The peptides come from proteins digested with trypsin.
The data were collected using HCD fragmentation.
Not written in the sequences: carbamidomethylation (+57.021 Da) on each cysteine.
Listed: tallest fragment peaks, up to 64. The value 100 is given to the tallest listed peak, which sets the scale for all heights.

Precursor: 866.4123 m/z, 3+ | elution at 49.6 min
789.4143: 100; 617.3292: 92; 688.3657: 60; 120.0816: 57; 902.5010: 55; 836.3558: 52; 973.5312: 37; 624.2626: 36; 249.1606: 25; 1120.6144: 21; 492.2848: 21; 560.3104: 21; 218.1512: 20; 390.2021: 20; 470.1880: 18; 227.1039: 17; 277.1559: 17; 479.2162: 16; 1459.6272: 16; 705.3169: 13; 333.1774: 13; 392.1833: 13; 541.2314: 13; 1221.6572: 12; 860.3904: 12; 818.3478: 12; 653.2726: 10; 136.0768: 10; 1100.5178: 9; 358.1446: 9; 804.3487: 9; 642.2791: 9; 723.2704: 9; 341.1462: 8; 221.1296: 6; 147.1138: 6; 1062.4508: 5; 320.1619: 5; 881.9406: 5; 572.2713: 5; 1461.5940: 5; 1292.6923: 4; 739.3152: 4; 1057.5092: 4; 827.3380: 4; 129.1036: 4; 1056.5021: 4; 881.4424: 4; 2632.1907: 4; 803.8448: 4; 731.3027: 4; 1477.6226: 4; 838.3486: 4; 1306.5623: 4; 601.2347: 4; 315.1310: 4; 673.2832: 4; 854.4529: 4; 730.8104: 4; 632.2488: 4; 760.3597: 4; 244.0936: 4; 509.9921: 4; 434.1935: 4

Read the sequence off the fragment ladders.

The 3+ precursor at m/z 866.4123 corresponds to a neutral mass of 2596.215 Da.

y series, C-terminal residue first, counted from water plus a proton (19.018):
y1 147.1138: +128.0960 = K
y2 218.1512: +71.0374 = A
y3 333.1774: +115.0262 = D
y4 390.2021: +57.0247 = G
y6 560.3104: +170.1083 = a mass that would fit A + V, or G + L/I
y7 617.3292: +57.0188 = G
y8 688.3657: +71.0365 = A
y9 789.4143: +101.0486 = T
y10 902.5010: +113.0867 = L/I
y11 973.5312: +71.0302 = A
y12 1120.6144: +147.0832 = F
y13 1221.6572: +101.0428 = T
y14 1292.6923: +71.0351 = A
Remainder from the last y ion to MH+: 1304.53 = an unread stretch

b ladder, starting at 1.007 for a proton, read from the N-terminus:
b2 277.1559: +276.1486 = a mass that would fit L/I + Y
b3 392.1833: +115.0274 = D
b4 479.2162: +87.0329 = S
b6 705.3169: +226.1007 = a mass that would fit E + P
b7 836.3558: +131.0389 = M
b9 1062.4508: +226.0950 = a mass that would fit E + P
b ion 1477.6226: +415.1718 = an unread stretch

The complement of y 1292.6923 lies 243.09 from b 1062.4508: a mass that would fit D + Q, or E + N, or G + W

Result: <276.1486>DS<226.1007>M<226.0950><243.09>ATFALTAG<170.1083>GDAK, incomplete where a mass is shown. Mass does not tell L from I, so L stands for either.

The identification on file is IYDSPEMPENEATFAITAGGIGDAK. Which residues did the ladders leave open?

- IY: calculated 276.147, observed 276.1486
- PE: calculated 226.095, observed 226.1007
- PE: calculated 226.095, observed 226.0950
- NE: calculated 243.086, observed 243.09
- GI: calculated 170.106, observed 170.1083
Total: 2596.200 Da calculated, 2596.215 Da from the precursor.

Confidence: 99%
Labelled peaks:
120.0816: imm. F
129.1036: y1-H2O
136.0768: imm. Y
147.1138: y1
218.1512: y2
227.1039: int PE
244.0936: int EN
249.1606: a2
277.1559: b2
315.1310: int NEA
320.1619: int ATF
333.1774: y3
341.1462: int PEN
358.1446: int PEM
390.2021: y4
392.1833: b3
470.1880: int PENE
479.2162: b4
541.2314: int PENEA
560.3104: y6
617.3292: y7
642.2791: int PENEAT
688.3657: y8
705.3169: b6
789.4143: y9
818.3478: b7-H2O
836.3558: b7
881.4424: y18²⁺
881.9406: y18²⁺+i
902.5010: y10
973.5312: y11
1062.4508: b9
1120.6144: y12
1221.6572: y13
1292.6923: y14
1459.6272: b13-H2O
1477.6226: b13